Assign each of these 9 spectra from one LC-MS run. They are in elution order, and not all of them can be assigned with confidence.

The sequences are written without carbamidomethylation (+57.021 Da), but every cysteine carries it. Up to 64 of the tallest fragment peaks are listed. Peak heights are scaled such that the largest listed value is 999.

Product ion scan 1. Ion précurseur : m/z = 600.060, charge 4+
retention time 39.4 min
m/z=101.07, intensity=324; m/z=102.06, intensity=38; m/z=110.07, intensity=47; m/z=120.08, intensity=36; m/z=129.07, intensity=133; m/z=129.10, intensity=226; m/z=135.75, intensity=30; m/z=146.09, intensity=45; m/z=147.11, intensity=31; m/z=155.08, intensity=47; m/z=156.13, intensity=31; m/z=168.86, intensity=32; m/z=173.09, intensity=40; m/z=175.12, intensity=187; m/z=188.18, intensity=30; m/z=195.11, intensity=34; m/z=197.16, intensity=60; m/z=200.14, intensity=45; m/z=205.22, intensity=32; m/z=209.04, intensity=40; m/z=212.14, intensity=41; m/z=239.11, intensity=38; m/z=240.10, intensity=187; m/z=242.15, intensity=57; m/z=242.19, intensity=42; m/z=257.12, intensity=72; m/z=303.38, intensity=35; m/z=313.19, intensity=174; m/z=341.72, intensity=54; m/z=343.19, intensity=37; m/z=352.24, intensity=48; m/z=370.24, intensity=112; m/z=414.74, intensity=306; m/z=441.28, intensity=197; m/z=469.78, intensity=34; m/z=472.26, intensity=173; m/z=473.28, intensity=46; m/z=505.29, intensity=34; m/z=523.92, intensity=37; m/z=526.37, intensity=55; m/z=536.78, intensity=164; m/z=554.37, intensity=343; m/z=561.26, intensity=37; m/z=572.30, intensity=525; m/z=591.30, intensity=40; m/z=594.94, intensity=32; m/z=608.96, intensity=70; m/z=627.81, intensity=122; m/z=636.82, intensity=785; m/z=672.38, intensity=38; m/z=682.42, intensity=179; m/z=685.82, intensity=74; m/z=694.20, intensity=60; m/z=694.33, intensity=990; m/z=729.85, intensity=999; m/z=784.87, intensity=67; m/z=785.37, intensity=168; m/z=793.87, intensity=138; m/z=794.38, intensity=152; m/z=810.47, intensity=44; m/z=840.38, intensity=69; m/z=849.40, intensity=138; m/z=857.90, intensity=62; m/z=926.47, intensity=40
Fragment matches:
  101.07 imm. Q
  102.06 imm. E
  175.12 y1
  212.14 b4-H2O++
  242.15 int(IQ)
  242.19 b2
  257.12 int(QQ)
  313.19 int(IQA)
  341.72 b6++
  352.24 b3-H2O
  370.24 b3
  414.74 y7++
  441.28 b4
  469.78 b8++
  472.26 y8++
  473.28 y4
  505.29 b9++
  526.37 a5
  536.78 y9++
  554.37 b5
  572.30 y10++
  627.81 y11-H2O++
  636.82 y11++
  672.38 y6
  682.42 b6
  685.82 y12-NH3++
  694.33 y12++
  729.85 y13++
  785.37 y14-NH3++
  793.87 y14++
  794.38 y14++ 13C
  849.40 y15-NH3++
  857.90 y15++
  926.47 y8-NH3
First choice: KIQALQQQADEAEDRAQGLQR picked at isotope +1 (highly likely)
Explained intensity: 80%
Taxon: Homo sapiens
Precursor neutral mass: 2396.211 Da (M+1 peak)

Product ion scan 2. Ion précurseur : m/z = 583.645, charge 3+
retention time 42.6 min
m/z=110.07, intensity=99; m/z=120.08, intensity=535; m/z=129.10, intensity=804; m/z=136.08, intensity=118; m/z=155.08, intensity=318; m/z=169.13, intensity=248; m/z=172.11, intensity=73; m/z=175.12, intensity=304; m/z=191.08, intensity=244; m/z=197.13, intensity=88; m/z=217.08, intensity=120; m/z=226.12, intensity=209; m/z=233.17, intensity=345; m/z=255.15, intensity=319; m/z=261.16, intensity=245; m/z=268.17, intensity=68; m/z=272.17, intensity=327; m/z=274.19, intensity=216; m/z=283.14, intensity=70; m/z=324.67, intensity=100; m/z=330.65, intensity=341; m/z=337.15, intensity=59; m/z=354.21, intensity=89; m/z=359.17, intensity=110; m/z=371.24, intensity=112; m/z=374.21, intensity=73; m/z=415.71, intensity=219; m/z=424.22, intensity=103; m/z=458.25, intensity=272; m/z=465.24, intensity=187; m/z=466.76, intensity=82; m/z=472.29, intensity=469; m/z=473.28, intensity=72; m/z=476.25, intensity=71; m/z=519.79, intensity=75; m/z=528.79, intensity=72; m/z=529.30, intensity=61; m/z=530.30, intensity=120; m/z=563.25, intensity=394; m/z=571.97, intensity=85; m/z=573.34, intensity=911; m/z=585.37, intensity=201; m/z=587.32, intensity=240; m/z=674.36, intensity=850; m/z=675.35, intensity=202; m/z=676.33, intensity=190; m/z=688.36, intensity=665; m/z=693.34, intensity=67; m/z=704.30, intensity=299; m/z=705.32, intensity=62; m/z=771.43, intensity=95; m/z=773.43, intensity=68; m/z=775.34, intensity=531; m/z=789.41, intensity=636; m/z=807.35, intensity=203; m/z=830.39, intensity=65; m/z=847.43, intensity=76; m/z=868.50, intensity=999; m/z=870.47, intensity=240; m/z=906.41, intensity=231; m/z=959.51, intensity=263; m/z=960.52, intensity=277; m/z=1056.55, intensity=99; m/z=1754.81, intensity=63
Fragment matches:
  155.08 int(PG)
  169.13 int(VP-CO)
  175.12 y1
  197.13 int(VP)
  217.08 int(TD)
  255.15 y2-NH3
  272.17 y2
  337.15 b3
  354.21 y3-NH3
  371.24 y3
  415.71 b8-NH3++
  424.22 b8++
  465.24 b4
  472.29 y4
  519.79 y10-H2O++
  528.79 y10++
  563.25 b5-NH3
  573.34 y5
  675.35 b6-H2O
  676.33 b6-NH3
  688.36 y6
  693.34 b6
  789.41 y7
  830.39 b8-NH3
  847.43 b8
  959.51 y9
  960.52 b9
  1056.55 y10
First choice: KGEKDIPGLTDTTVPR plus a sodium ion in place of a proton (+21.982 Da), site not determined (highly likely)
Taxon: Homo sapiens
Precursor neutral mass: 1747.913 Da

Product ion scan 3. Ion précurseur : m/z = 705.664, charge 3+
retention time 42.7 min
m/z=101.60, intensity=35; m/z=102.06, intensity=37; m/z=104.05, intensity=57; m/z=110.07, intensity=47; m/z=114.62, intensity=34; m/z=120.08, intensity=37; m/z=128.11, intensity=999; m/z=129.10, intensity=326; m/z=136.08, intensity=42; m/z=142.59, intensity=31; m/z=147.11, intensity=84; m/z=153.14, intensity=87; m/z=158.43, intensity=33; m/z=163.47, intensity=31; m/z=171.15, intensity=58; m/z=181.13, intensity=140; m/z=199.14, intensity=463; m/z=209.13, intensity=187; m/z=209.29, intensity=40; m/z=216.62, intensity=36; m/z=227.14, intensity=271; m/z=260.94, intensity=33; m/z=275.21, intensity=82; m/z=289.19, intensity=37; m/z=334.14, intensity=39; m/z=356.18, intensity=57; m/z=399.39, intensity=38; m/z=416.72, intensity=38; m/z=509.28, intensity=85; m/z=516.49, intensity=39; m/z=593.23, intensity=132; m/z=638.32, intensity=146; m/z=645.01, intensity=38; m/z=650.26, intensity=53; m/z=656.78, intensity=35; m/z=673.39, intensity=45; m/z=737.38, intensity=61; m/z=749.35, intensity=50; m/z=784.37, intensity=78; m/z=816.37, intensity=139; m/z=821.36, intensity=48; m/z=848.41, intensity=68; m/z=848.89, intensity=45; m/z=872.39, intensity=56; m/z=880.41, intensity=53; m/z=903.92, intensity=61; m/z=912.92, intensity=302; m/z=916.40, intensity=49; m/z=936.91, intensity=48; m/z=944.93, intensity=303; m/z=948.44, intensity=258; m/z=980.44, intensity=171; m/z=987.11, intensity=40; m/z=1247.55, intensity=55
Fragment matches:
  102.06 imm. E
  104.05 imm. M
  128.11 a1
  129.10 y1-H2O
  136.08 imm. Y
  147.11 y1
  199.14 a2
  209.13 b2-H2O
  227.14 b2
  275.21 y2
  356.18 b3
  509.28 y4
  638.32 y5
  673.39 y6-CH4SO
  737.38 y6
  816.37 y13++
  880.41 y14++
  912.92 y15-CH4SO++
  944.93 y15++
  948.44 y16-CH4SO++
  980.44 y16++
  1247.55 b10
First choice: [+42.0106]-LAEQAERYDEMVESM[+15.9949]KK (highly likely)
Explained intensity: 72%
Taxon: Homo sapiens
Precursor neutral mass: 2113.970 Da

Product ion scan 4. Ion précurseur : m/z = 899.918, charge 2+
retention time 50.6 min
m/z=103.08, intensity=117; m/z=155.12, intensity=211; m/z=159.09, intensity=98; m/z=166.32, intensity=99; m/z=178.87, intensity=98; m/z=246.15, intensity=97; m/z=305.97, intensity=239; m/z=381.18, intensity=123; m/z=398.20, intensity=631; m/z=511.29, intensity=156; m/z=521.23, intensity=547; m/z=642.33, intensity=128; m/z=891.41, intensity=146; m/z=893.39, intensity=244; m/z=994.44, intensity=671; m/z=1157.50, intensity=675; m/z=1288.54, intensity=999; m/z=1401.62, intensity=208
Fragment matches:
  155.12 b1
  159.09 imm. W
  381.18 b4-NH3
  398.20 b4
  511.29 b5
  521.23 y3
  642.33 b6
  891.41 p-NH3++
  893.39 y7
  994.44 y8
  1157.50 y9
  1288.54 y10
  1401.62 y11
First choice: [+26.0157]-KGADIMYTGTVDCWR (highly likely)
Explained intensity: 88%
Precursor neutral mass: 1797.821 Da

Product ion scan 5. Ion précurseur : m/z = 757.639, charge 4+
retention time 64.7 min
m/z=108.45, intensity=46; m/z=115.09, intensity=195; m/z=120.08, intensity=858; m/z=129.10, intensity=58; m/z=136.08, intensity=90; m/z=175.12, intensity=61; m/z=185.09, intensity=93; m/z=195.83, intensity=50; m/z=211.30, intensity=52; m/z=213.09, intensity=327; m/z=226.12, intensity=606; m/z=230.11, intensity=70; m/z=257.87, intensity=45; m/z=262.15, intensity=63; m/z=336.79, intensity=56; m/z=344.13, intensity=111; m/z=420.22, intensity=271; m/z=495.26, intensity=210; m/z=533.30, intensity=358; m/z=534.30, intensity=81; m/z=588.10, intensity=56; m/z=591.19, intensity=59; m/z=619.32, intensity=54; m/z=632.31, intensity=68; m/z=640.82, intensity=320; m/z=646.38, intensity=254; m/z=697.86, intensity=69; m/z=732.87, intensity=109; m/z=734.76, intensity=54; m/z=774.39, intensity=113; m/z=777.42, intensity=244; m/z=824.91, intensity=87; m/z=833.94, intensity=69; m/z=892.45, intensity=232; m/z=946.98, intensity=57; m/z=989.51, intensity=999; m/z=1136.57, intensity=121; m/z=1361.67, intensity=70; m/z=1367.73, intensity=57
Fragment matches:
  120.08 imm. F
  175.12 y1
  185.09 int(PD-CO)
  213.09 int(PD)
  226.12 int(PQ)
  230.11 int(TQ)
  262.15 y2
  344.13 int(PDM)
  420.22 y4
  495.26 y9++
  533.30 y5
  632.31 b12-NH3++
  640.82 b12++
  646.38 y6
  732.87 b14++
  774.39 b15-H2O++
  777.42 y7
  824.91 b16-H2O++
  833.94 b16++
  892.45 y8
  989.51 y9
  1136.57 y10
  1361.67 y12
First choice: GTLKGHN[+0.9840]GWVTQIATTPQFPDMILSASR (highly likely)
Explained intensity: 84%
Taxon: Homo sapiens
Precursor neutral mass: 3026.527 Da

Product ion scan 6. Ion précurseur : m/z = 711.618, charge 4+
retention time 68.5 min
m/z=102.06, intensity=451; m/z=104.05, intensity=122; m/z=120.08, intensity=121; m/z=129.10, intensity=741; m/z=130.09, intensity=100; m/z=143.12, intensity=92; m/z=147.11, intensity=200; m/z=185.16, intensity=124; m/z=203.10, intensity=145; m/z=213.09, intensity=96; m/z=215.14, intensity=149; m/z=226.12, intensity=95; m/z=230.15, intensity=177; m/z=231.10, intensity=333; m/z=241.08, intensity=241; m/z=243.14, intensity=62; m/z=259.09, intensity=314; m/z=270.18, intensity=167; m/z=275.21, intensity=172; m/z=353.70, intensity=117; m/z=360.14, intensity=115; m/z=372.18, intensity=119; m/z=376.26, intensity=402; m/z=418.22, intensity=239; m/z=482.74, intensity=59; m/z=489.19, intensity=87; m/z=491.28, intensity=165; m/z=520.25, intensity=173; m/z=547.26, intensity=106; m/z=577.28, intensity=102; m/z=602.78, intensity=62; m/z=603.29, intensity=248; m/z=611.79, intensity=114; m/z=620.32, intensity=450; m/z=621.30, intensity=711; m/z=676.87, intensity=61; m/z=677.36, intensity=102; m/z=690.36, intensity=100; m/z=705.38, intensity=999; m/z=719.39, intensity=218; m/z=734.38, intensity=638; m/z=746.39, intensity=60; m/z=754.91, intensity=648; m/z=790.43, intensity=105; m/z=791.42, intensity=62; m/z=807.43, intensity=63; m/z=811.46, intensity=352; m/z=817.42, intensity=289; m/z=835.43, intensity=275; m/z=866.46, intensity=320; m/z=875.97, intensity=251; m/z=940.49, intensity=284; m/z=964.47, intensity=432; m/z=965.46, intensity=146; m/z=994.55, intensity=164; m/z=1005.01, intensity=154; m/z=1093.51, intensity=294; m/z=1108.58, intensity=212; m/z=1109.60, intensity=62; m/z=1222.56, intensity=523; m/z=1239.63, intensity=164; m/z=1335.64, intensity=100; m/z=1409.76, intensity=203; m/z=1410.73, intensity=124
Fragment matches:
  102.06 imm. E
  104.05 imm. M
  120.08 imm. F
  129.10 y1-H2O
  130.09 y1-NH3
  147.11 y1
  203.10 y3++
  547.26 y9++
  602.78 y10-H2O++
  611.79 y10++
  719.39 b13++
  811.46 b15++
  875.97 b16++
  965.46 y8
  1093.51 y9
  1108.58 y19++
  1222.56 y10
First choice: AIMAQLPQEQKAKIAEQVAS[+27.9949]FQEEK (less likely)
Precursor neutral mass: 2842.443 Da

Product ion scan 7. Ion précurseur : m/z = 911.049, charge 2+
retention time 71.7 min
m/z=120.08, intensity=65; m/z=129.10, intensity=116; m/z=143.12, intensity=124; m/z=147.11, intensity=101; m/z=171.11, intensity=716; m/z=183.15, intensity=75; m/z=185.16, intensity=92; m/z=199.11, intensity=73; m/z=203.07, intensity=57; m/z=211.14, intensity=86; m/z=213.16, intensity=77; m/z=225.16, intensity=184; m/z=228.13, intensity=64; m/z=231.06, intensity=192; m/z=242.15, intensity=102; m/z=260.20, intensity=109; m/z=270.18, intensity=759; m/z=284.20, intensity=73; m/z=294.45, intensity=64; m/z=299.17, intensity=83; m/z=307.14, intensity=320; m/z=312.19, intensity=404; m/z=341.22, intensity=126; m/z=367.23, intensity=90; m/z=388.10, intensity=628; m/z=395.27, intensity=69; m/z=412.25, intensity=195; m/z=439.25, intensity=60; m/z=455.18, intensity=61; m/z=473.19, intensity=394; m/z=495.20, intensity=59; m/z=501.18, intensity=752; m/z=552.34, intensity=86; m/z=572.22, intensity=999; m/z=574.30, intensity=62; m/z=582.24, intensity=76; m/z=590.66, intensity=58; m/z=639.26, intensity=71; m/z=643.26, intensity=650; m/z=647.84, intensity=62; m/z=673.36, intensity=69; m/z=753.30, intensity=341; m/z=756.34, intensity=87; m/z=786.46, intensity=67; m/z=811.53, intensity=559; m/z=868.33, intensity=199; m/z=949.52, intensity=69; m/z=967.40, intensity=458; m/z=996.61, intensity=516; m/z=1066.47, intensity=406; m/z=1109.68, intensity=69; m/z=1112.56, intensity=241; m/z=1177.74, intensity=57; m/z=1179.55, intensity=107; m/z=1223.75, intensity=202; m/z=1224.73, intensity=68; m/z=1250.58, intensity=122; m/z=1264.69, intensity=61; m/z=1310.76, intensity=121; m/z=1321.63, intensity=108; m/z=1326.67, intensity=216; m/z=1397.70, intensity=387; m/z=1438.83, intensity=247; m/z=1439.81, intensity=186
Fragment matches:
  129.10 y1-H2O
  143.12 a2
  147.11 y1
  171.11 b2
  228.13 int(GGI)
  242.15 int(LGA)
  260.20 y2
  270.18 b3
  284.20 int(AVL)
  299.17 int(IGQ)
  341.22 int(AVLG)
  439.25 int(PLS[+27.9949]L)
  552.34 int(PLS[+27.9949]LL)
  811.53 y7
  996.61 y9
  1109.68 y10
  1223.75 y12
  1310.76 y13
  1438.83 y15
First choice: VAVLGASGGIGQPLS[+27.9949]LLLK (highly likely)
Explained intensity: 32%
Taxon: Homo sapiens
Precursor neutral mass: 1820.083 Da

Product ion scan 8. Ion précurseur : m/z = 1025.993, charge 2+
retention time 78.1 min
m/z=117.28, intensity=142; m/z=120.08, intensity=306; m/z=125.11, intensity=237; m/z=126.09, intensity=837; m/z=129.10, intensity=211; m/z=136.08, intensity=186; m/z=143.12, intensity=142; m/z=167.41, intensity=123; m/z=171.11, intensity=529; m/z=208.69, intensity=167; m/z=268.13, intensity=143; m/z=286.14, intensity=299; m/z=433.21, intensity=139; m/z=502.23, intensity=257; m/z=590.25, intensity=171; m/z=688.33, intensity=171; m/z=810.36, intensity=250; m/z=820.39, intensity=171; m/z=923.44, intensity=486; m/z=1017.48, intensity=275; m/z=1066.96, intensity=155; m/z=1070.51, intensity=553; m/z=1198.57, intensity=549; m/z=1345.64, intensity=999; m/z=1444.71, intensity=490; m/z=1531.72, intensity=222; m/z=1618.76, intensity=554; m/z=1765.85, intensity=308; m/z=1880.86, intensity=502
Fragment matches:
  120.08 imm. F
  143.12 a1
  171.11 b1
  268.13 b2-H2O
  286.14 b2
  433.21 b3
  502.23 b4-H2O
  590.25 b5-NH3
  688.33 b6-H2O
  810.36 y6
  923.44 y7
  1017.48 p-NH3++
  1070.51 y8
  1198.57 y9
  1345.64 y10
  1444.71 y11
  1531.72 y12
  1618.76 y13
  1765.85 y14
  1880.86 y15
First choice: [+42.0106]-KDFSSVFQFLREEETF (highly likely)
Explained intensity: 77%
Taxon: Homo sapiens
Precursor neutral mass: 2049.971 Da

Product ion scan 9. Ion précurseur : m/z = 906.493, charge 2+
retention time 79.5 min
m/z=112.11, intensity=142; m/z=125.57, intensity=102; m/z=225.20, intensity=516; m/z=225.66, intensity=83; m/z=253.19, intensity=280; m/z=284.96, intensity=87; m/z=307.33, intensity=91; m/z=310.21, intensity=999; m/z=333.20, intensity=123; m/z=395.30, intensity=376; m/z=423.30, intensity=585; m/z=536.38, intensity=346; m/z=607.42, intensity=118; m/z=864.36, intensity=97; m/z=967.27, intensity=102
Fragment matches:
  112.11 a1
  225.20 a2
  253.19 b2
  310.21 b3
  333.20 y2
  395.30 a4
  423.30 b4
  536.38 b5
  607.42 b6
  864.36 y7
First choice: [+26.0157]-ILGILALIDEGETDWK (about even)
Precursor neutral mass: 1810.971 Da

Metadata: Taxon: Homo sapiens. Recorded for this sample: run type: fraction series; material: kidney cortex biopsy, pooled; fraction: gel slice 17. The digest was prepared with trypsin. Instrument: Q Exactive HF.